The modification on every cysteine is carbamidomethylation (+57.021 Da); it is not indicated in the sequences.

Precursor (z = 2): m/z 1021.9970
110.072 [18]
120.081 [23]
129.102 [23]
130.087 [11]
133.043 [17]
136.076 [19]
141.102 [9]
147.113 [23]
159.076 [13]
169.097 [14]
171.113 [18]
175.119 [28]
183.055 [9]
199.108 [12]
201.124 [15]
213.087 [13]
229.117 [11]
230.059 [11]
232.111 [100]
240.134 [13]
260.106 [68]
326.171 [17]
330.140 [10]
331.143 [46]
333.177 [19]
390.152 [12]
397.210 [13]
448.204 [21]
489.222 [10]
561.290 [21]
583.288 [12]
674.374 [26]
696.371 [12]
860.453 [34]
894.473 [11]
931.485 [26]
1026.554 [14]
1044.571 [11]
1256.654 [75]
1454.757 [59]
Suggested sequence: CVASGNPTPDIAWLLDGEK
Match confidence: 99%
Modified residues: only the fixed ones | Calculated mass: 2041.9779 Da | Share of listed intensity explained: 81% | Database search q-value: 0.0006 | Precursor neutral mass: 2041.979 Da | Stretches of unproven order: C1-V2, S4-N6, P7-T8, P9-D10, G17-E18
Annotation:
a2	232.111
y11	1256.654
b2	260.106
y13	1454.757
b3	331.143
y7	860.453
y8	931.485
y6	674.374
y1	147.113
y1-H2O	129.102
y5	561.290
y4	448.204
y3	333.177
internal VA	171.113
internal PDI	326.171
a1	133.043
internal DI-CO	201.124
y9-H2O	1026.554
internal PDIA	397.210
internal PD	213.087
internal AS	159.076
internal PDIAW	583.288
internal PT	199.108
internal PDIAWL	696.371
internal DI	229.117
y1-NH3	130.087
y9	1044.571
internal ASGN	330.140

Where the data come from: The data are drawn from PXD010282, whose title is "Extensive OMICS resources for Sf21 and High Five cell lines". The study covers Spodoptera frugiperda and Trichoplusia ni. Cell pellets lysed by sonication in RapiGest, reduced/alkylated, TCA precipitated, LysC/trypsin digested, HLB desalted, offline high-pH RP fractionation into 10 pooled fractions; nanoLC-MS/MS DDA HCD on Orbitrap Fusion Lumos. Sample details: strain: Sf21; material: cells; extract: tryptic peptides, high pH reversed-phase prefractionated; method: MaxQuant Andromeda peak list, HCD FTMS. Proteins were proteolysed with trypsin. The peak lists were processed by MaxQuant, which moves fragments of known charge to their 1+ m/z.